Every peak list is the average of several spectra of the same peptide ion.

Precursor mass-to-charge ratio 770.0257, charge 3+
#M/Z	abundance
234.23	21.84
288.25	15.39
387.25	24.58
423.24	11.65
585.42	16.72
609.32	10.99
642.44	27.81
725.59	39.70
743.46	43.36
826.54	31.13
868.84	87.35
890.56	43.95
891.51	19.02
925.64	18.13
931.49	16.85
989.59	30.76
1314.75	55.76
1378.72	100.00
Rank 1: VM[+15.9949]GTYGYAAPEYVM[+15.9949]TGHLTSK (90%)
Formula: C102H154N24O33S2; Calculated mass: 2307.0552 Da; Backbone bonds with an ion: 8 of 20
Assignments:
1378.72 → y12
890.56 → y8
743.46 → y7
725.59 → y13++
989.59 → y9
642.44 → y6
387.25 → b4-H2O
234.23 → y2
891.51 → y8 13C
585.42 → y5

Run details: The sample was obtained from Zea mays. Fragmentation: HCD. Fragment tolerance: 0.5 m/z.